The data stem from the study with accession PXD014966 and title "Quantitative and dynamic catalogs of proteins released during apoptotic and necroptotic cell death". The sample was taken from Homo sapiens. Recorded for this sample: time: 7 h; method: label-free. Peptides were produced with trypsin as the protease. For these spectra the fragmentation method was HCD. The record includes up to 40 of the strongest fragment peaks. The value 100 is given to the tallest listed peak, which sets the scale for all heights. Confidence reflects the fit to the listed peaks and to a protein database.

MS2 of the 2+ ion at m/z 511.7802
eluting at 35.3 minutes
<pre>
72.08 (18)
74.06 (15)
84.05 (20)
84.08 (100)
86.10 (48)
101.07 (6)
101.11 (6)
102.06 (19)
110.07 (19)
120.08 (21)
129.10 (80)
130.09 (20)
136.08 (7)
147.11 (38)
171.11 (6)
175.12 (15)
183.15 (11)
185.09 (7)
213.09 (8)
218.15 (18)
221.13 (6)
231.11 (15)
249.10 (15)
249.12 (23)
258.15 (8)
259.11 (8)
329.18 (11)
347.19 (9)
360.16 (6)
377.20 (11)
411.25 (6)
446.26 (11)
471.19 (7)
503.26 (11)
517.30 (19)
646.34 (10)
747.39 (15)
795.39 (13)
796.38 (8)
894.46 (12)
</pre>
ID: KVDW[Trp->Kynurenin]LTEK [30%] or something else [70%]
Measured neutral mass: 1021.546 Da
Marked peaks: 72.08 [imm(V)] | 74.06 [imm(T)] | 84.05 [imm(E-H2O)] | 84.08 [imm(K-NH3)] | 86.10 [imm(L/I)] | 101.11 [a1] | 102.06 [imm(E)] | 129.10 [y1-H2O] | 130.09 [y1-NH3] | 147.11 [y1] | 258.15 [y2-H2O] | 377.20 [y3] | 503.26 [p-NH3++] | 795.39 [y6] | 894.46 [y7]